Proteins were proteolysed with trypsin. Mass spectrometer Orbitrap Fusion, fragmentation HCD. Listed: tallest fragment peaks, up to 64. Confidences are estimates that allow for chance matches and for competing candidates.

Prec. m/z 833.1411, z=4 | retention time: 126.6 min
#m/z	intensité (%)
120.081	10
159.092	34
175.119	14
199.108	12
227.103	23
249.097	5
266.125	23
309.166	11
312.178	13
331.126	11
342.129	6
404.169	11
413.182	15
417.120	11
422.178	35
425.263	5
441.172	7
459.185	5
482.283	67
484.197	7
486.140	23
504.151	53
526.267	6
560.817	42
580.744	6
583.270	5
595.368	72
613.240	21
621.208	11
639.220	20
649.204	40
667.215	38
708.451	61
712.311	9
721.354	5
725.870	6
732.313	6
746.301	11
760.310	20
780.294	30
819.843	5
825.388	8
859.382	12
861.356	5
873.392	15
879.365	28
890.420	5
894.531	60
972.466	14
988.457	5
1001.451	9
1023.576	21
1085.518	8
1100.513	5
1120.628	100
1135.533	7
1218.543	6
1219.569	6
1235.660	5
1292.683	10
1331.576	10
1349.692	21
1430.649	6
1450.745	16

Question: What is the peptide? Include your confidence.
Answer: HQC[Trioxidation]SYLVGSHMAEFLQTGGDPEWLLGLHR
Reliability: 90%
Could also be: none

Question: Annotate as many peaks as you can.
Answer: y9 = 1120.628, y5 = 595.368, y4 = 482.283, y6 = 708.451, y7 = 894.531, b4 = 504.151, y9++ = 560.817, b5-H2O = 649.204, b5 = 667.215, imm. W = 159.092, b6 = 780.294, b7 = 879.365, internal-PE = 227.103, b2 = 266.125, b4-H2O = 486.140, y12 = 1349.692, y8 = 1023.576, a5 = 639.220, y13 = 1450.745, internal-PEW = 413.182, y1 = 175.119, y2 = 312.178, internal-PE-CO = 199.108, internal-TGGD = 331.126, b3 = 417.120, b13++ = 746.301, y11 = 1292.683, imm. F = 120.081, internal-PEWL = 526.267, y13++ = 725.870, b10++ = 580.744, internal-DPE = 342.129, y3 = 425.263, b2-NH3 = 249.097, b14++ = 819.843, b7-H2O = 861.356, y10 = 1235.660

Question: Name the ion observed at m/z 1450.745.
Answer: m/z 1450.745 corresponds to y13, i.e. the last 13 residues (TGGDPEWLLGLHR), charge 1+.

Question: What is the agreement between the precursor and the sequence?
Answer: A theoretical m/z of 833.1421 puts the error at -1.2 ppm.